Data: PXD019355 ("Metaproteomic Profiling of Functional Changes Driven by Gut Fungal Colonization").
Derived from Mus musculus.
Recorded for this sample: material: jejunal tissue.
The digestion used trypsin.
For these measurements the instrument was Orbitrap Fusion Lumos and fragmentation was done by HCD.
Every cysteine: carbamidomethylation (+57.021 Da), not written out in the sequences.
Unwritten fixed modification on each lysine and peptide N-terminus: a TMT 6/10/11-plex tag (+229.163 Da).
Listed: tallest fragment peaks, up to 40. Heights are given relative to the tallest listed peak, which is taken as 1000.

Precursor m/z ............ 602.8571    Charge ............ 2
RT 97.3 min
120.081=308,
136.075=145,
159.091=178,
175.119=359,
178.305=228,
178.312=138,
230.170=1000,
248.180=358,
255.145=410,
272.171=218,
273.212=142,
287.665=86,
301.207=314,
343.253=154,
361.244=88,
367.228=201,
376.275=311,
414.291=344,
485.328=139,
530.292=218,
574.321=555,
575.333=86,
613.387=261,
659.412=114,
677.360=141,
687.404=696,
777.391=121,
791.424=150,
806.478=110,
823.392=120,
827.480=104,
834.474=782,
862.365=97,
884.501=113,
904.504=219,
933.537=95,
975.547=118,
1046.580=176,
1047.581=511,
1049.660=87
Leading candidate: ALCLFVPR
Chance of being right: 99%
Theoretical neutral mass: 1203.7001 Da
Mass error: -0.4 ppm
Intensity explained: 58%
Protein match: Exocyst complex component 3-like protein 4 (Exoc3l4, Q6DIA2)
Position in protein: 457-464
Precursor neutral mass: 1203.700 Da
Ions assigned: 175.119 y1 | 272.171 y2 | 791.424 y6 | 904.504 y7 | 301.207 b1 | 414.291 b2 | 574.321 b3 | 687.404 b4 | 834.474 b5 | 933.537 b6 | 255.145 y2-NH3 | 273.212 a1 | 659.412 a4 | 806.478 a5 | 120.081 immonium F | 230.170 whole tag